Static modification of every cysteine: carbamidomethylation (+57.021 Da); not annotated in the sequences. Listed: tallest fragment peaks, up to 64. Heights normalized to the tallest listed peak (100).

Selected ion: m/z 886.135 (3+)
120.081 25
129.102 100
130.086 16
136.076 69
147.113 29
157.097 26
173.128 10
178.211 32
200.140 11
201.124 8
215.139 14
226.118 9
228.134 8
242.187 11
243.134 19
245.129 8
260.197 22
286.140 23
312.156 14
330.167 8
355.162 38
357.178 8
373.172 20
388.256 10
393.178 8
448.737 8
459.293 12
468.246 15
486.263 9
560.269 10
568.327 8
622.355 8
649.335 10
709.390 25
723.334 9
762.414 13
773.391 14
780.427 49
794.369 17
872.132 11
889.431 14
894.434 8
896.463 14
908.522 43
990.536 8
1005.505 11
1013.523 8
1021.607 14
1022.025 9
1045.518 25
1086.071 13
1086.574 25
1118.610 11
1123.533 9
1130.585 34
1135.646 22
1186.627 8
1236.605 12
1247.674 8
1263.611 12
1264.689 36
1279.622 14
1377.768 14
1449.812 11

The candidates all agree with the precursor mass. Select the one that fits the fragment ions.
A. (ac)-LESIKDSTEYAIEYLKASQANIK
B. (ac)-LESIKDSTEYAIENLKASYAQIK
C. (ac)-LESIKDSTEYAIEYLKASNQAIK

Answer: B

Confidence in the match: 99%
Peaks accounted for: 129.102 (y1-H2O) | 130.086 (y1-NH3) | 136.076 (Imm-Y) | 147.113 (y1) | 173.128 (int. SI-CO) | 200.140 (int. KA) | 201.124 (int. SI) | 215.139 (int. IE-CO) | 228.134 (int. NL) | 242.187 (y2-H2O) | 243.134 (int. IE) | 260.197 (y2) | 312.156 (int. ESI-H2O) | 330.167 (int. ESI) | 357.178 (int. IEN) | 388.256 (y3) | 393.178 (int. ASYA) | 459.293 (y4) | 568.327 (y10 2+) | 622.355 (y5) | 709.390 (y6) | 762.414 (y7-H2O) | 780.427 (y7) | 908.522 (y8) | 1013.523 (y18-H2O 2+) | 1021.607 (y9) | 1045.518 (b9) | 1086.574 (y19 2+) | 1118.610 (y10-NH3) | 1135.646 (y10) | 1186.627 (y21 2+) | 1247.674 (y11-NH3) | 1264.689 (y11) | 1279.622 (b11) | 1377.768 (y12)